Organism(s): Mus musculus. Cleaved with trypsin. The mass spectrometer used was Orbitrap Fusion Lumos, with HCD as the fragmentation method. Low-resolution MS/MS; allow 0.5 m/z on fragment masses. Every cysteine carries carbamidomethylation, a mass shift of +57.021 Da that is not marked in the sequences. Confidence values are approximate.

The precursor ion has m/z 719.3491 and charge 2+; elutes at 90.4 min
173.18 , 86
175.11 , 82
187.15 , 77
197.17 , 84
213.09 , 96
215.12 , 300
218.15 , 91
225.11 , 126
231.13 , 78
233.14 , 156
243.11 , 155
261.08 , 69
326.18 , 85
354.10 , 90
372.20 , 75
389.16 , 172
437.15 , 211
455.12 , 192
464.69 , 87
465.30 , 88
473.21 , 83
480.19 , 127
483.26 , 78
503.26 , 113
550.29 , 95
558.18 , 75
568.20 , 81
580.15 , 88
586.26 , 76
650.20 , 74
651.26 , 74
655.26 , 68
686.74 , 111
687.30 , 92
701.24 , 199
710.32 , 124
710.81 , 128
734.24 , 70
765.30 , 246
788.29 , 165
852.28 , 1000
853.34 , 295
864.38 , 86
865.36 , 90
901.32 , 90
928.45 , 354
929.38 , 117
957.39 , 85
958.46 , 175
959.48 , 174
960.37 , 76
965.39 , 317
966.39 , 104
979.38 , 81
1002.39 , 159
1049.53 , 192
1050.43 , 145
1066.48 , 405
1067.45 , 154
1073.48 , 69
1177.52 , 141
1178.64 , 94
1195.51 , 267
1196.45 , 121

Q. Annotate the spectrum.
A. y(1) +R (175.11), y(5) (503.26), y(6) +M[Oxidation] (650.20), y(7) +D (765.30), y(8) +S (852.28), y(9) +L (965.39), y(9)++ (483.26), y(10) +T (1066.48), y(11) +E (1195.51), b(2) +EL (243.11), b(3) +E (372.20), b(4) +T (473.21), b(5) +L (586.26), b(7) +SD (788.29), y(11)-H2O (1177.52), b(2)-H2O (225.11), b(3)-H2O (354.10), b(4)-H2O (455.12), b(5)-H2O (568.20), b(6)-H2O (655.26), a(2) (215.12), a(5) (558.18), p-H2O++ (710.32), y(8) isotope (853.34), y(9) isotope (966.39), y(10) isotope (1067.45), y(11)-H2O isotope (1178.64), y(11) isotope (1196.45)

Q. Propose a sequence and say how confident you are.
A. ELETLSDM[Oxidation]TGGLR
Confidence in the match: firm
Other possibilities: none found